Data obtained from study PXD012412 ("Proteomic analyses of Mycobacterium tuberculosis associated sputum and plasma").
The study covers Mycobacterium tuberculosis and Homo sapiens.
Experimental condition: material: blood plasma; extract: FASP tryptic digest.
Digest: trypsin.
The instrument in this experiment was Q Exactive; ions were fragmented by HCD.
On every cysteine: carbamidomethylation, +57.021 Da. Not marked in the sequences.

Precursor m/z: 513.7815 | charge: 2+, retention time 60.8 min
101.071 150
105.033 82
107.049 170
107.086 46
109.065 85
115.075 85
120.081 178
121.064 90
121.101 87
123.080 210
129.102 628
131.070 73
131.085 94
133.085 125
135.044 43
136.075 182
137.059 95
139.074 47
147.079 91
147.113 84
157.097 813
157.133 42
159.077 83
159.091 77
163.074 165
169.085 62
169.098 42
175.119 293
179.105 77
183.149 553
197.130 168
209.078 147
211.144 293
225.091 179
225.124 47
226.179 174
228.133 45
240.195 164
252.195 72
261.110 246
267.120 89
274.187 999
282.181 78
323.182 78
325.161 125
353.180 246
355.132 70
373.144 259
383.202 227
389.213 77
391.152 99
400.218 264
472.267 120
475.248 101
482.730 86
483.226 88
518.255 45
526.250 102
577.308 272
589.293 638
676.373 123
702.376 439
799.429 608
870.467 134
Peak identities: y2 274.187, b1 157.097, y5 589.293, a1 129.102, y7 799.429, int(PL-28) 183.149, y6 702.376, y1 175.119, int(PL) 211.144, y7(2+) 400.218, y8 870.467, int(PLAED) 526.250, int(APL) 282.181, y3 389.213, b2 228.133, y4 518.255, int(AP) 169.098
Interpretation: (carb)-LAPLAEDVR (good)
Calculated monoisotopic mass: 1025.5506 Da | Mass error: -2.1 ppm | Explained intensity: 51% | Bonds covered: 8 of 8